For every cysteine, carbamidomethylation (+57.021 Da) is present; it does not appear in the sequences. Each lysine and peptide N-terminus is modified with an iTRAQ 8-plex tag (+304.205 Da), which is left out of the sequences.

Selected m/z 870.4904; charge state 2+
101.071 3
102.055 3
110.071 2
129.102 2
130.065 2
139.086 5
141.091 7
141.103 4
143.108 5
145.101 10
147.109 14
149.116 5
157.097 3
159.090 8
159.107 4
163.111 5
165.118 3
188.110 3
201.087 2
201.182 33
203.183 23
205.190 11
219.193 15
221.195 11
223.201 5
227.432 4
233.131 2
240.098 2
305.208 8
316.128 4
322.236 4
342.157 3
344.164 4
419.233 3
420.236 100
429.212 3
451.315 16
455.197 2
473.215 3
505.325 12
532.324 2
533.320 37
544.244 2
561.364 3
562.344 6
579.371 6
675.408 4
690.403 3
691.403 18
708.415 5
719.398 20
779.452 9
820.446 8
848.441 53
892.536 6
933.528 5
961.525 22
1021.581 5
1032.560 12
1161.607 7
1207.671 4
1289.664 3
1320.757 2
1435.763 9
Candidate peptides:
1. DLWELAEQK (high, 99%)
Modifications: only the fixed ones
Formula: C65[13C]14H126N18[15N]2O23
Precursor mass error: -3.0 ppm
Explained intensity: 62%
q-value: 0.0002
Measured neutral mass: 1738.966 Da
Order not shown by the fragments: none
Ions assigned: b1+ = 420.236; b4+ = 848.441; b2+ = 533.320; b5+ = 961.525; b3+ = 719.398; a3+ = 691.403; y1+ = 451.315; b6+ = 1032.560; a2+ = 505.325; y4+ = 779.452; a4+ = 820.446; imm. W = 159.090; b7+ = 1161.607; y2+ = 579.371; y2-NH3+ = 562.344; y5+ = 892.536; y3+ = 708.415; a5+ = 933.528; y6+ = 1021.581; internal WE = 316.128; imm. E = 102.055; imm. Q = 101.071; y2-H2O+ = 561.364; b8+ = 1289.664; y3-H2O+ = 690.403; internal LWE = 429.212; internal AE = 201.087

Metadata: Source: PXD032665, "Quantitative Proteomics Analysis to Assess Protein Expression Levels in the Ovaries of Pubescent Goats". In terms of species, the sample is from Capra hircus. The sample: strain: Anhui white goat; material: ovary; itraq mix: prepubertal and pubertal ovaries. Digestion enzyme: trypsin. The instrument used was Q Exactive HF.